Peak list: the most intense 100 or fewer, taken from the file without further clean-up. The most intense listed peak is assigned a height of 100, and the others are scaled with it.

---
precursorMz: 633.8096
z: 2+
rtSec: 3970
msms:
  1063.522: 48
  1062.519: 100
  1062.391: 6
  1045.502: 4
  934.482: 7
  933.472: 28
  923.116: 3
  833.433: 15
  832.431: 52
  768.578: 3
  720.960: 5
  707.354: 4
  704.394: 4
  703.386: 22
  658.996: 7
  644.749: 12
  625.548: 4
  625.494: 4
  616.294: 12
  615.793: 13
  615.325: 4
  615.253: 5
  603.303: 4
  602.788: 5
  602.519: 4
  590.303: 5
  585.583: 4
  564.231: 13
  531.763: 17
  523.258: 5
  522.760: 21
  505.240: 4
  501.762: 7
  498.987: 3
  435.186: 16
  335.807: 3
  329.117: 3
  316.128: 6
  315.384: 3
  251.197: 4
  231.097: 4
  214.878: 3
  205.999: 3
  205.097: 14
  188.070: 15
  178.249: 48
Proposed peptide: ATRFNLETEW (prob. 99%)
Formula: C57H83N15O18; Calculated monoisotopic mass: 1265.6041 Da; Intensity explained: 66%; Taxon: Homo sapiens; Precursor neutral mass: 1265.605 Da
Fragment annotation:
m/z 1062.519: b9
m/z 832.431: b7
m/z 1063.522: b9 M+1
m/z 933.472: b8
m/z 703.386: b6
m/z 522.760: b9-H2O++
m/z 531.763: b9++
m/z 435.186: y3
m/z 833.433: b7 M+1
m/z 205.097: y1
m/z 564.231: y4
m/z 934.482: b8 M+1
m/z 316.128: y2-H2O
m/z 590.303: b5
m/z 523.258: b9-H2O++ M+1
m/z 704.394: b6 M+1
m/z 231.097: int(ET)
m/z 1045.502: b9-NH3

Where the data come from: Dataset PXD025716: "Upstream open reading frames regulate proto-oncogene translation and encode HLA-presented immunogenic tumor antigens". In terms of species, the sample is from Homo sapiens. HLA class I immunoaffinity purification with pan-HLA antibody W6/32 from CD34-enriched progenitor cells; peptides separated on 25 cm PepMap nano-LC column, 90 min gradient, Orbitrap Fusion Lumos, data-dependent top-speed CID, m/z 400–650. The sample: material: CD34-enriched hematopoietic progenitor cells from mobilized blood; clinical group: benign (no hematological malignancy); extract: HLA class I peptides (W6/32 immunoaffinity); method: nano-LC-MS/MS, Orbitrap Fusion Lumos, CID, positive. Take into account that no protease digestion was applied to these peptides. How were the ions fragmented? By CID.